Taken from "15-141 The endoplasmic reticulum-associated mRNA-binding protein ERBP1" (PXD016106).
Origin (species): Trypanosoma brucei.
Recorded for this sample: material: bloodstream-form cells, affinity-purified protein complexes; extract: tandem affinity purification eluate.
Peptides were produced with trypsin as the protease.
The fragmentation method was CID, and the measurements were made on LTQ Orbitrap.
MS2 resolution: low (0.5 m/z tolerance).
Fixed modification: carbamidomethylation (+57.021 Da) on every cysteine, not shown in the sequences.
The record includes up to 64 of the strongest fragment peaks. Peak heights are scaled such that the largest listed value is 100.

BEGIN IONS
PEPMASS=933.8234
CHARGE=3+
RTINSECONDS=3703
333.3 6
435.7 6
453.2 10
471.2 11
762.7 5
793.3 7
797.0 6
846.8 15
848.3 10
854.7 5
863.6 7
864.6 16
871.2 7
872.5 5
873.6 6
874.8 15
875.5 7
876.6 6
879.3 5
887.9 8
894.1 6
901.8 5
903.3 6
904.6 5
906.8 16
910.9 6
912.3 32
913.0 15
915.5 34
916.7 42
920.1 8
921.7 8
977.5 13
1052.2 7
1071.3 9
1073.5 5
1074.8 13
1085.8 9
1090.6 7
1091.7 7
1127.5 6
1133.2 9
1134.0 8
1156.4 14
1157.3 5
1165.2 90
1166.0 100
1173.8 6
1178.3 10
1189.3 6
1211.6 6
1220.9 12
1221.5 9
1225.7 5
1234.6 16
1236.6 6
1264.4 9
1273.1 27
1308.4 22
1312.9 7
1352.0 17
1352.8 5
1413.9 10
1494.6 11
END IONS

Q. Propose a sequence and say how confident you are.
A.
#1 PSASQPEQLIGFMHSVILAM[Oxidation]SLLGTR | near certain

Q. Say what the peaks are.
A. 1165.2 (y21++), 912.3 (b17++), 1273.1 (y23++), 1308.4 (y24++), 1352.0 (y25++), 1234.6 (b23++), 864.6 (y8), 874.8 (y16++), 1156.4 (y21-H2O++), 977.5 (y9), 471.2 (b5), 1413.9 (y13), 453.2 (b5-H2O), 1052.2 (y19++), 793.3 (y7), 333.3 (y3), 797.0 (b15-H2O++), 762.7 (b14++), 1073.5 (y10-NH3)

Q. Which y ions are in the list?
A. y3, y7, y8, y9, y13, y16, y19, y21, y23, y24 and y25.

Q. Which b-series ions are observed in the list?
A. b5, b14, b17 and b23.

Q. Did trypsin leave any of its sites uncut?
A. It has none.